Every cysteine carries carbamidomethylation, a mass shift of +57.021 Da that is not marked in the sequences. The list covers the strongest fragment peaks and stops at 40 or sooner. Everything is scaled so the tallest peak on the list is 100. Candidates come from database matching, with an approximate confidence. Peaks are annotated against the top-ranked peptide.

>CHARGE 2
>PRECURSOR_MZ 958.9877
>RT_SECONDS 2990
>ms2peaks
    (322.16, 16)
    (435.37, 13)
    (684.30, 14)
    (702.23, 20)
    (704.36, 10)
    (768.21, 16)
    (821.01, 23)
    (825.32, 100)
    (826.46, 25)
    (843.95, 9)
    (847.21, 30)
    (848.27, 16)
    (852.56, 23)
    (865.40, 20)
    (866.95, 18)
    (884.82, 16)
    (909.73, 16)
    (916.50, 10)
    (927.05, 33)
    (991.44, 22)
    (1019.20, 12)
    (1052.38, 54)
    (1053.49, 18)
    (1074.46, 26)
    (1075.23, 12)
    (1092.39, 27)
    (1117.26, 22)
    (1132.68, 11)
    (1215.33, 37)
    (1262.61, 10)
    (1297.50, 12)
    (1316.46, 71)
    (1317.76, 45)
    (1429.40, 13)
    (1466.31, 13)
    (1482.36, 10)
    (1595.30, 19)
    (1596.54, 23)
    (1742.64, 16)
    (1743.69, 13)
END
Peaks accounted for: 322.16 -> y2 +FR; 768.21 -> y6; 825.32 -> y7 +G; 1052.38 -> y9 +NL; 1215.33 -> y10 +Y; 1316.46 -> y11 +T; 702.23 -> b6; 865.40 -> b7 +Y; 1092.39 -> b9 +NL; 1742.64 -> b15; 843.95 -> y14-H2O²⁺; 684.30 -> b6-H2O; 847.21 -> b7-H2O; 1074.46 -> b9-H2O; 826.46 -> y7+i; 1053.49 -> y9+i; 1743.69 -> b15+i
First choice: VLM[+15.9949]QITYNLGM[+15.9949]DAIFR, probability 0.99
Precursor mass error: +3.8 ppm
Explained intensity: 56%
Bond coverage: 7 of 15
From protein: Laminin subunit alpha-2 (Lama2, Q60675)
Position in protein: 680-695
Protein's organism: Mus musculus
Order not shown by the fragments: V1-I5, N8-L9, M11-I14

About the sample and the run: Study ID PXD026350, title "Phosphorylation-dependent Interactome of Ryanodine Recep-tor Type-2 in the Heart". Organism: Mus musculus. Sample details: material: heart ventricle lysate. Protein digestion was performed with trypsin. Run on LTQ Orbitrap Discovery, fragmented with CID. MS2 resolution: low (0.5 m/z tolerance).